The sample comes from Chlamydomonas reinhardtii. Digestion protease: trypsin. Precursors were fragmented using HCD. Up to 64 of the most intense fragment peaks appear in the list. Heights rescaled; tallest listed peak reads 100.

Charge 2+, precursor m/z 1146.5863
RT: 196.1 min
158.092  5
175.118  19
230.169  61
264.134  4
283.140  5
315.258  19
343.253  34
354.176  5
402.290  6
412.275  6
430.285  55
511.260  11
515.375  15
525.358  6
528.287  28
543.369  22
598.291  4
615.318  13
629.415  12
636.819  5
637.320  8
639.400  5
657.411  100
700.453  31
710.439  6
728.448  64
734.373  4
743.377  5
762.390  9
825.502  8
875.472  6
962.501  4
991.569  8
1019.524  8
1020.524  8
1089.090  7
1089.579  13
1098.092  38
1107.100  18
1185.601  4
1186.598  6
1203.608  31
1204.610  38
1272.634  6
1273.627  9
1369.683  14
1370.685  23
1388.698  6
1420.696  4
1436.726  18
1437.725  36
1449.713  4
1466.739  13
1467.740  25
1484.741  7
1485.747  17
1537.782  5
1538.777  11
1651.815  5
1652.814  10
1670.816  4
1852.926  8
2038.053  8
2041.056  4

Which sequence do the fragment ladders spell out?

From precursor m/z 1146.5863 and charge 2+, the neutral mass comes to 2291.158 Da.

We read the y series from the C-terminus, starting from water plus a proton (19.018):
y1 175.118: +156.100 = R
y? 528.287: +353.169 = an open gap
y? 615.318: +87.031 = S
y? 762.390: +147.072 = F
y? 875.472: +113.082 = L/I
y? 962.501: +87.029 = S
y? 1019.524: +57.023 = G
y? 1203.608: +184.084 = possibly P + S
MH+ exceeds the last y ion by 1088.56, corresponding to an open gap

b series, reading in from the N-terminus, initial value a proton (1.007):
b1 343.253: +342.246 = L/I with the terminal +229.16
b2 430.285: +87.032 = S
b3 543.369: +113.084 = L/I
b4 657.411: +114.042 = N
b5 728.448: +71.037 = A
b6 825.502: +97.054 = P
b? 1186.598: +361.096 = an open gap
b? 1273.627: +87.029 = S

Given the precursor mass, the b ion at 825.502 and the y ion at 1203.608 break bonds that are 264.06 apart: an open gap
Given the precursor mass, the b ion at 1186.598 and the y ion at 1203.608 break bonds that are 97.03 apart: P

Combined: [TMT6plex]-LSLNAP[264.06 Da]PSGSLFS[353.169 Da]R. These steps give only the mass of each gap. L stands for leucine or isoleucine, which have the same mass.

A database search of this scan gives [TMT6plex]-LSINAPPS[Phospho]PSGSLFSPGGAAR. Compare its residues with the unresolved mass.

264.06: PS[Phospho], 264.051 by calculation
353.169: PGGAA, 353.170 by calculation
Calculated mass 2291.151 Da; observed 2291.158 Da.

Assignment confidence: almost certain
Annotation:
y1 +R 175.118
y6 528.287
y7 +S 615.318
y8 +F 762.390
y9 +L 875.472
y10 +S 962.501
y11 +G 1019.524
y13 +PS 1203.608
b1 +[TMT6plex]-L 343.253
b2 +S 430.285
b3 +I 543.369
b4 +N 657.411
b5 +A 728.448
b6 +P 825.502
b9 +PS[Phospho]P 1186.598
b10 +S 1273.627
y1-NH3 158.092
y6-NH3 511.260
y7-NH3 598.291
y13-H2O 1185.601
y14-H3PO4 1272.634
y14-H3PO4 2+ 636.819
y15-H3PO4 1369.683
y16-H3PO4 1466.739
y17-H3PO4 1537.782
y18-H3PO4 1651.815
b2-H2O 412.275
b3-H2O 525.358
b4-H2O 639.400
b5-H2O 710.439
b8-H3PO4 991.569
a1 315.258
a2 402.290
a3 515.375
a4 629.415
a5 700.453
internal-NAP 283.140
internal-PGGAA 354.176
whole tag 230.169
y14-H3PO4 2+ iso1 637.320
y11 iso1 1020.524
y13 iso1 1204.610
y15-H3PO4 iso1 1370.685